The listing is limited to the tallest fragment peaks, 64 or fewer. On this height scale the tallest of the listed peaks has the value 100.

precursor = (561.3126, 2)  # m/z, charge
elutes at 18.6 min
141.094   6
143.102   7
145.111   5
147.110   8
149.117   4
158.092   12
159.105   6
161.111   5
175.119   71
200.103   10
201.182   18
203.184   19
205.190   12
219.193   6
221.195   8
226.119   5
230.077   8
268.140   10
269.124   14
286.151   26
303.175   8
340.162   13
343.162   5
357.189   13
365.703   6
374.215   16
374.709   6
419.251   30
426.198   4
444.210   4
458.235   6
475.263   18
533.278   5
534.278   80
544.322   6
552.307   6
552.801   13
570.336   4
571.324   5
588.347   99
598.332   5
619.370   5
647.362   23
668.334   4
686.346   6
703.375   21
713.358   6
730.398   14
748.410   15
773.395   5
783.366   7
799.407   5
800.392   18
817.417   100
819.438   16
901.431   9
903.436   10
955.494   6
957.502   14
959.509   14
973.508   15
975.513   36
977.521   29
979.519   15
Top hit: [+304.2054]-NDLTAQR
Estimated confidence: 0.99
Modified residues: an iTRAQ 8-plex tag on the N-terminus | Chemical formula: C39[13C]7H80N15[15N]O16 | Calculated monoisotopic mass: 1120.6143 Da | Precursor mass error: -3.3 ppm | Matched intensity: 51% | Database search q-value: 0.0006 | Precursor neutral mass: 1120.611 Da
Fragment matches:
y1-NH3	158.092
y1	175.119
int. AQ	200.103
y2-NH3	286.151
y2	303.175
y3-NH3	357.189
y3	374.215
b1	419.251
y4-NH3	458.235
y4	475.263
b2	534.278
precursor-H2O++	552.307
precursor-NH3++	552.801
y5-H2O	570.336
y5-NH3	571.324
y5	588.347
a3	619.370
b3	647.362
y6-NH3	686.346
y6	703.375
b4-H2O	730.398
b4	748.410
b5	819.438

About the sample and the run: Taxonomy: Sus scrofa domesticus. Experimental condition: run type: fraction series; strain: Duroc x Landrace x Large White crossbred; material: longissimus dorsi skeletal muscle; multiplexed diets: control (1.31% lysine), lysine deficiency (0.83% lysine), lysine rescue, pooled reference; fraction: 8. Proteolysis: trypsin. Acquisition details: instrument Orbitrap Fusion, fragmentation HCD.